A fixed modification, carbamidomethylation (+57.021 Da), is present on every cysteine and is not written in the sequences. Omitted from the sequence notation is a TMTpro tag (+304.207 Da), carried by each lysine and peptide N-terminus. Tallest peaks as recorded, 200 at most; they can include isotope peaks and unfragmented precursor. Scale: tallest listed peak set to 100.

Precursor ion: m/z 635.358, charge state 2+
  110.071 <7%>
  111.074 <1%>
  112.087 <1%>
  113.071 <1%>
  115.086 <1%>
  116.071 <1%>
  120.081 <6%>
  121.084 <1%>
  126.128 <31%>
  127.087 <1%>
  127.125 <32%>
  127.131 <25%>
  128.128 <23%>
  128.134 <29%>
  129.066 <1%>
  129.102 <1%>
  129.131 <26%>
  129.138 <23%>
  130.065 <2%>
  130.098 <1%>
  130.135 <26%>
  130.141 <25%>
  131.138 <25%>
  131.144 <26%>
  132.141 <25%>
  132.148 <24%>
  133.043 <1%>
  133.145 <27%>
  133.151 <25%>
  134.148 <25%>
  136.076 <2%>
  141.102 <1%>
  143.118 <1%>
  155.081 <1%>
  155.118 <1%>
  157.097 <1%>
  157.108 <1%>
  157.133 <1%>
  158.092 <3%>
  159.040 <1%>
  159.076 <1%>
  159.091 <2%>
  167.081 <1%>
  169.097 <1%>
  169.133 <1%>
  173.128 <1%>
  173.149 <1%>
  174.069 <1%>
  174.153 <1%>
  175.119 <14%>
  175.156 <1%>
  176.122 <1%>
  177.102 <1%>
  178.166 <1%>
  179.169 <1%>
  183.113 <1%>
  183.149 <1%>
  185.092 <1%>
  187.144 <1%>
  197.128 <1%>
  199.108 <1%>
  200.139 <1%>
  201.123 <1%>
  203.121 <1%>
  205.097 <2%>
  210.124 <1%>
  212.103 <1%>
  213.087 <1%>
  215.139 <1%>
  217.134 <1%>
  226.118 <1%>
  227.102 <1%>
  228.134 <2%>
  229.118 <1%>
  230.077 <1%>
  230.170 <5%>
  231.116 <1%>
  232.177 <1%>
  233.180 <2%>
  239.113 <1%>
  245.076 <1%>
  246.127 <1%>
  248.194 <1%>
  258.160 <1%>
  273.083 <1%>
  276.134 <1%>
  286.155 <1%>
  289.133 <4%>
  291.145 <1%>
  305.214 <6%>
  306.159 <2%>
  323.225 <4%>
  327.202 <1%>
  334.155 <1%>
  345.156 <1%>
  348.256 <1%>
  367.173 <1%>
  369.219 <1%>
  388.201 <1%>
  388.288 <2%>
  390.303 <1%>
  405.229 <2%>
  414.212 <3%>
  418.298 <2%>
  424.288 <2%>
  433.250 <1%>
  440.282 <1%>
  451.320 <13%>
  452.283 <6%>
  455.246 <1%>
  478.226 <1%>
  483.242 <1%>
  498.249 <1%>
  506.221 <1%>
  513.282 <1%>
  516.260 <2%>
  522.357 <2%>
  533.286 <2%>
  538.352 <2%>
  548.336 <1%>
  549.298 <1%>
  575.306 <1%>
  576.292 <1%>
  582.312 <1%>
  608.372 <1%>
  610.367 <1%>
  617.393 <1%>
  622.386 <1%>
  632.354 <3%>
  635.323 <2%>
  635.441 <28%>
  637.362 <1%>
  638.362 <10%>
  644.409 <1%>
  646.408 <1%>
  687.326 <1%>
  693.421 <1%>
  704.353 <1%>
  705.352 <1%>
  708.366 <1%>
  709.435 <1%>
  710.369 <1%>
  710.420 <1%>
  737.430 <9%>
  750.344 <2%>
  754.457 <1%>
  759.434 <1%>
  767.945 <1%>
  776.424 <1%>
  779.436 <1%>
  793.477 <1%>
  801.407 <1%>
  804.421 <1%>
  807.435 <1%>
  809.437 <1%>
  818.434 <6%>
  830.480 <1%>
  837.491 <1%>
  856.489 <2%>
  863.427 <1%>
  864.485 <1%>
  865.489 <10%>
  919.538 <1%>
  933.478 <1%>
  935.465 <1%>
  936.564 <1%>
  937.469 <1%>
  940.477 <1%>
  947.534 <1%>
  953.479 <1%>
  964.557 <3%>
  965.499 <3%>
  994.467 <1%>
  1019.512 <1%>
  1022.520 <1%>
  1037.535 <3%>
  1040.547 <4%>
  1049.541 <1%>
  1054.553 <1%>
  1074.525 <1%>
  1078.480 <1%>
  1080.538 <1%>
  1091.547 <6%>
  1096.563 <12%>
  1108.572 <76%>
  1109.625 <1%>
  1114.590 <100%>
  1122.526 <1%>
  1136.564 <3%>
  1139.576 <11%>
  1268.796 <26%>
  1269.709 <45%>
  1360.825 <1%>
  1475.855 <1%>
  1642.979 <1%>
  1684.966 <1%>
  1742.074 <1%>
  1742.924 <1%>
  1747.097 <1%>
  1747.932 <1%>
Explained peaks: 112.087 (immonium R-NH3) | 120.081 (immonium F) | 121.084 (immonium F isotope) | 126.128 (reporter) | 127.125 (reporter) | 127.131 (reporter) | 128.128 (reporter) | 128.134 (reporter) | 129.131 (reporter) | 129.138 (reporter) | 130.135 (reporter) | 130.141 (reporter) | 131.138 (reporter) | 131.144 (reporter) | 132.141 (reporter) | 132.148 (reporter) | 133.145 (reporter) | 133.151 (reporter) | 134.148 (reporter) | 157.108 (y1-H2O) | 158.092 (y1-NH3) | 159.091 (immonium W) | 175.119 (y1) | 176.122 (y1 isotope) | 289.133 (y2-NH3) | 305.214 (intact tag) | 306.159 (y2) | 388.201 (y3-NH3) | 405.229 (y3) | 424.288 (a1) | 452.283 (b1) | 516.260 (y4-NH3) | 533.286 (y4) | 610.367 (a2) | 632.354 (y5) | 638.362 (b2) | 709.435 (a3) | 737.430 (b3) | 801.407 (y6-NH3) | 818.434 (y6) | 837.491 (a4) | 865.489 (b4) | 936.564 (a5) | 947.534 (b5-NH3) | 964.557 (b5) | 1269.709 (precursor)
Sequences that fit:
1. FWVQVMR [0.99]
Modifications: only the fixed ones
Monoisotopic mass: 1268.7024 Da
Share of listed intensity explained: 58%
Bond coverage: 6 of 6
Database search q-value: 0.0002
Observed mass: 1268.701 Da
Stretches of unproven order: none

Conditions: Sample: Rattus norvegicus. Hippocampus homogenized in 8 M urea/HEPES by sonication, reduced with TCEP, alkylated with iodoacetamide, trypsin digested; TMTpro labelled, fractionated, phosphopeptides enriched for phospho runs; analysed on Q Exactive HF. Recorded for this sample: material: hippocampus; time: young adult (8 weeks old at start); tmt mix: ethanol gavage and water gavage rats; fraction: 24. The protease used was trypsin. The data come from Q Exactive HF.